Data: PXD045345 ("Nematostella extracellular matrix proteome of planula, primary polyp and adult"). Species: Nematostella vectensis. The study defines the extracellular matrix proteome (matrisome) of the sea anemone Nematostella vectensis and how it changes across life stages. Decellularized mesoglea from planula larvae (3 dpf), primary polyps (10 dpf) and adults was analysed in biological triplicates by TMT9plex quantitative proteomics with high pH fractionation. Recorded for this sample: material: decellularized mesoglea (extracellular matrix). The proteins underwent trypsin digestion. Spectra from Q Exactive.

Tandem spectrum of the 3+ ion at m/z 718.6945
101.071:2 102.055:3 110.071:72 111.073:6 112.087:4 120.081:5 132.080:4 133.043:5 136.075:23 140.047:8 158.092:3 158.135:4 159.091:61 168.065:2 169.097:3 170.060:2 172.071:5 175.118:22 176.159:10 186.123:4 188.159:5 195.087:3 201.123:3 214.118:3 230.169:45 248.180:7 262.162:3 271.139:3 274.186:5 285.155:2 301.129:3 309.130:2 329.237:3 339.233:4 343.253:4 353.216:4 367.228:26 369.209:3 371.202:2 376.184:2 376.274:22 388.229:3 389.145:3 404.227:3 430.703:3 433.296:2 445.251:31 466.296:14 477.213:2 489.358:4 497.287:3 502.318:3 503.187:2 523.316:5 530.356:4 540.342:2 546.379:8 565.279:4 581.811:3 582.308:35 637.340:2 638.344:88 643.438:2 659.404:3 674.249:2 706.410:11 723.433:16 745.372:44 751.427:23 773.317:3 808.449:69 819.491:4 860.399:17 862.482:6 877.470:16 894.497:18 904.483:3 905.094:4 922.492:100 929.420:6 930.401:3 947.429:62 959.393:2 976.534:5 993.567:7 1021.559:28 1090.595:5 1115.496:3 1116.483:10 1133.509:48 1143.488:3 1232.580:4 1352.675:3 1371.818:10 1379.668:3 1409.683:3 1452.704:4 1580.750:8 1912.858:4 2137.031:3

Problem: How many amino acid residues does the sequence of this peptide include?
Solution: Length: 17 residues.

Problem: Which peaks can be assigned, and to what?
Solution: 175.118: y1; 274.186: y2; 388.229: y3; 445.251: y4; 582.308: y5; 745.372: y6; 860.399: y7; 430.703: y7^2; 947.429: y8; 1133.509: y9; 1232.580: y10; 367.228: b1; 466.296: b2; 523.316: b3; 262.162: b3^2; 638.344: b4; 751.427: b5; 808.449: b6; 922.492: b7; 1021.559: b8; 158.092: y1-NH3; 371.202: y3-NH3; 565.279: y5-NH3; 929.420: y8-H2O; 930.401: y8-NH3; 1115.496: y9-H2O; 1116.483: y9-NH3; 904.483: b7-H2O; 339.233: a1; 723.433: a5; 894.497: a7; 993.567: a8; 172.071: int GN; 186.123: int NV-CO; 195.087: int HG; 214.118: int NV; 271.139: int GNV; 285.155: int LGN; 301.129: int YH; 309.130: int HGN; 389.145: int WSD; 503.187: int SDYH; 110.071: imm(H); 112.087: imm(R-NH3); 136.075: imm(Y); 159.091: imm(W); 230.169: intact tag; 111.073: imm(H) 13C

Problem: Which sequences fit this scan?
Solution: (tmt)-HVGDLGNVWSDYHGNVR
Match confidence: high, 99%

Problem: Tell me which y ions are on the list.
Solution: y1, y2, y3, y4, y5, y6, y7, y8, y9 and y10.

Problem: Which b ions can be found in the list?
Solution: b1, b2, b3, b4, b5, b6, b7 and b8.

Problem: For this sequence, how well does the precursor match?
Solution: From the calculated m/z, 718.6941, an error of +0.5 ppm follows.